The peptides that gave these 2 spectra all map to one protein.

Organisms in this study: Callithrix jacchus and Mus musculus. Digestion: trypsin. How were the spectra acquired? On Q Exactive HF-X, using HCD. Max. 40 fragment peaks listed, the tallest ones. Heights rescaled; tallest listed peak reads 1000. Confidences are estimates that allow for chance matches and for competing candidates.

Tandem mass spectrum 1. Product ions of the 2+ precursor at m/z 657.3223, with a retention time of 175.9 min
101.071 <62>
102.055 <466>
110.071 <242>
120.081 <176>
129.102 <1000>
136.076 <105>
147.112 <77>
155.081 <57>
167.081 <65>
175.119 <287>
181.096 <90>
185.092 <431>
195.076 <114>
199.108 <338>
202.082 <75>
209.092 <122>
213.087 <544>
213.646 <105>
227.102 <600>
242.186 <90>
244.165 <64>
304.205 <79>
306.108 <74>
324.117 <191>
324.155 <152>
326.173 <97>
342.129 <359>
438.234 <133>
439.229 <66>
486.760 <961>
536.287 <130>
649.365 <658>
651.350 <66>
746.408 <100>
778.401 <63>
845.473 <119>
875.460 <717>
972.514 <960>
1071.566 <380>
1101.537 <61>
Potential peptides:
- DPEPPEPLTYR - 0.99
Annotation:
101.071 <62> [?]
102.055 <466> [imm E]
110.071 <242> [?]
120.081 <176> [?]
129.102 <1000> [?]
136.076 <105> [imm Y]
147.112 <77> [?]
155.081 <57> [?]
167.081 <65> [?]
175.119 <287> [y1]
181.096 <90> [?]
185.092 <431> [a2]
195.076 <114> [b2-H2O]
199.108 <338> [int. PE-CO]
202.082 <75> [?]
209.092 <122> [int. PE-H2O]
213.087 <544> [b2]
213.646 <105> [?]
227.102 <600> [int. PE]
242.186 <90> [?]
244.165 <64> [?]
304.205 <79> [?]
306.108 <74> [?]
324.117 <191> [b3-H2O]
324.155 <152> [int. PEP]
326.173 <97> [?]
342.129 <359> [b3]
438.234 <133> [y7²⁺]
439.229 <66> [y3]
486.760 <961> [y8²⁺]
536.287 <130> [?]
649.365 <658> [y5]
651.350 <66> [?]
746.408 <100> [?]
778.401 <63> [y6]
845.473 <119> [?]
875.460 <717> [y7]
972.514 <960> [y8]
1071.566 <380> [?]
1101.537 <61> [?]

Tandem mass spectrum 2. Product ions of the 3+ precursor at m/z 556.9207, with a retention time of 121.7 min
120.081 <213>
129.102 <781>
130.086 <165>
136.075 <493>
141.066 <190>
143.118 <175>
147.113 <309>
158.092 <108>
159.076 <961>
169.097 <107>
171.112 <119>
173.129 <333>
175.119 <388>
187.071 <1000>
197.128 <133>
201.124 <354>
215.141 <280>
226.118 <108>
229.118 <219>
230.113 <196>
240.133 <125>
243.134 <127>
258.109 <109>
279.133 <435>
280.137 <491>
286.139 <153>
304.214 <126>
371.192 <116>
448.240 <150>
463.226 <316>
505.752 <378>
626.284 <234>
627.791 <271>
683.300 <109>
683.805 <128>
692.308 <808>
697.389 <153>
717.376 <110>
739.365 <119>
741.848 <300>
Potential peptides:
- DAVEEDDRIYGGSSR - 0.99
Annotation:
120.081 <213> [?]
129.102 <781> [?]
130.086 <165> [?]
136.075 <493> [imm Y]
141.066 <190> [?]
143.118 <175> [int. AV-CO]
147.113 <309> [?]
158.092 <108> [y1-NH3]
159.076 <961> [a2]
169.097 <107> [?]
171.112 <119> [int. AV]
173.129 <333> [?]
175.119 <388> [y1]
187.071 <1000> [b2]
197.128 <133> [?]
201.124 <354> [int. VE-CO]
215.141 <280> [?]
226.118 <108> [?]
229.118 <219> [int. VE]
230.113 <196> [?]
240.133 <125> [?]
243.134 <127> [?]
258.109 <109> [?]
279.133 <435> [?]
280.137 <491> [?]
286.139 <153> [b3]
304.214 <126> [?]
371.192 <116> [?]
448.240 <150> [y8²⁺]
463.226 <316> [y5]
505.752 <378> [y9²⁺]
626.284 <234> [y6]
627.791 <271> [y11²⁺]
683.300 <109> [y12-H2O²⁺]
683.805 <128> [y12-NH3²⁺]
692.308 <808> [y12²⁺]
697.389 <153> [?]
717.376 <110> [?]
739.365 <119> [y7]
741.848 <300> [y13²⁺]

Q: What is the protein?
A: Bassoon presynaptic cytomatrix protein (BSN, F6T4B8, Callithrix jacchus).